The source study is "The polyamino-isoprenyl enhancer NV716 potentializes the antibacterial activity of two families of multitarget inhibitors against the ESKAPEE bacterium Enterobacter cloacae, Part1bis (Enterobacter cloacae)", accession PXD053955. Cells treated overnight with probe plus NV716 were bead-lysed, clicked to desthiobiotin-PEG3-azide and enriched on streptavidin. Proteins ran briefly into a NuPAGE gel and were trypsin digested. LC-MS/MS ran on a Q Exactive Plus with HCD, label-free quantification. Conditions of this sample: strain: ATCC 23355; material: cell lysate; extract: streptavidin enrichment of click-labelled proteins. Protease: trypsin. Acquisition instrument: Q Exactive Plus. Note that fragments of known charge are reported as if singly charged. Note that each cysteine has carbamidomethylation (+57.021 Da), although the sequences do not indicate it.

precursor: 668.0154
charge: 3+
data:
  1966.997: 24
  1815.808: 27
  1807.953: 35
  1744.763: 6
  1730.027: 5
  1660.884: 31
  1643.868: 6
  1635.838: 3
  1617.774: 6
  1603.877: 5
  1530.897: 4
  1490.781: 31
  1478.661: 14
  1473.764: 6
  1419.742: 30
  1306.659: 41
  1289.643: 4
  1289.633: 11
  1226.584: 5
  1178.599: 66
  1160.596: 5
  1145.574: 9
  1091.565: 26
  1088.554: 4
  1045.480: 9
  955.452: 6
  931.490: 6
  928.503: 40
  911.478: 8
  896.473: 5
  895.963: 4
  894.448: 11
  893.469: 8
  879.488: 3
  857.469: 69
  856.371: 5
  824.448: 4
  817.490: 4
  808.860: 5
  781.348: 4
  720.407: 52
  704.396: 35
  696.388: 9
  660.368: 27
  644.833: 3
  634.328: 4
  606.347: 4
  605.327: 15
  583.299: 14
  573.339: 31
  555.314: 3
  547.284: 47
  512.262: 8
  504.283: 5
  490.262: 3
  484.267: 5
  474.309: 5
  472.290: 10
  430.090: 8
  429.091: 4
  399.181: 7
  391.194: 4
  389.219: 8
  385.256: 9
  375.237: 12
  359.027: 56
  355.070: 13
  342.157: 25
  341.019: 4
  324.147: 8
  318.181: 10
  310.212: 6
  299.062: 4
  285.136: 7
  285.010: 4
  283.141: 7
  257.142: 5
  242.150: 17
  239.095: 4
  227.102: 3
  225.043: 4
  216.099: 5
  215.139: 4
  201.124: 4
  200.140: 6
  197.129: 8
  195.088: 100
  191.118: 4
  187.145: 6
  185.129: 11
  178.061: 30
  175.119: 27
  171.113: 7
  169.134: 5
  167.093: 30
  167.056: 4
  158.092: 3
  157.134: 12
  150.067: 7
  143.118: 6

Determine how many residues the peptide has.
A total of 18 residues.

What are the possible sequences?
1) GHFGLALQSYAHFTSPIR	very strong, 99%

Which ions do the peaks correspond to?
175.12 = y1 | 385.26 = y3 | 472.29 = y4 | 573.34 = y5 | 720.41 = y6 | 857.47 = y7 | 928.50 = y8 | 1091.57 = y9 | 1178.60 = y10 | 1306.66 = y11 | 1419.74 = y12 | 1490.78 = y13 | 1603.88 = y14 | 1660.88 = y15 | 1807.95 = y16 | 195.09 = b2 | 342.16 = b3 | 399.18 = b4 | 512.26 = b5 | 583.30 = b6 | 696.39 = b7 | 824.45 = b8 | 911.48 = b9 | 1145.57 = b11 | 1617.77 = b15 | 158.09 = y1-NH3 | 1160.60 = y10-H2O | 1289.63 = y11-NH3 | 644.83 = y11-H2O²⁺ | 1473.76 = y13-NH3 | 1643.87 = y15-NH3 | 895.96 = y16-NH3²⁺ | 324.15 = b3-H2O | 893.47 = b9-H2O | 894.45 = b9-NH3 | 167.09 = a2 | 484.27 = a5 | 143.12 = int GL-CO | 157.13 = int LA-CO | 171.11 = int GL | 185.13 = int LA | 216.10 = int QS | 242.15 = int LQ | 257.14 = int HF-CO | 285.14 = int HF | 318.18 = int FGL | 389.22 = int FGLA